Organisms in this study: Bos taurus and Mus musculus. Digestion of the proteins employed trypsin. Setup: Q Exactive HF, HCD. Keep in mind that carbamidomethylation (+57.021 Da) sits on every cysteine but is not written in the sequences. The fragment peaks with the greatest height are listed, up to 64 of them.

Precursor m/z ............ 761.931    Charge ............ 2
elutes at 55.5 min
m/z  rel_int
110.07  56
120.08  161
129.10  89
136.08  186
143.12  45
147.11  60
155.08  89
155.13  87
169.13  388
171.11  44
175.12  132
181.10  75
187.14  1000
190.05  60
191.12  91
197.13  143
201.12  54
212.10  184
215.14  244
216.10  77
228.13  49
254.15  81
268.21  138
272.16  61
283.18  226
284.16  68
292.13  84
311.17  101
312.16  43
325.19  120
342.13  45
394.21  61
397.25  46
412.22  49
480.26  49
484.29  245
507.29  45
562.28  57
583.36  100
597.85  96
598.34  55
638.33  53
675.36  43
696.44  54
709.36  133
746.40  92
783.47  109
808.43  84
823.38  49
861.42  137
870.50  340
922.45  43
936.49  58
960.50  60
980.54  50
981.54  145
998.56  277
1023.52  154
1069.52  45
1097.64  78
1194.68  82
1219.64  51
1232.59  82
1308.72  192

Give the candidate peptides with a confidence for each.
TLGGPVQSSLVSELK[+8.0142]
Chance of being right: 0.99

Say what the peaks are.
143.12 int(LG-CO), 155.08 int(GP), 155.13 y1, 171.11 int(LG), 187.14 a2, 197.13 b2-H2O, 201.12 int(SL), 212.10 int(GGP), 215.14 b2, 216.10 int(QS), 228.13 int(VQ), 254.15 b3-H2O, 268.21 y2, 272.16 b3, 311.17 b4-H2O, 325.19 int(PVQ), 397.25 y3, 412.22 int(PVQS), 484.29 y4, 507.29 b6-H2O, 583.36 y5, 597.85 y11++, 696.44 y6, 783.47 y7, 870.50 y8, 980.54 y9-H2O, 981.54 y9-NH3, 998.56 y9, 1097.64 y10, 1194.68 y11, 1308.72 y13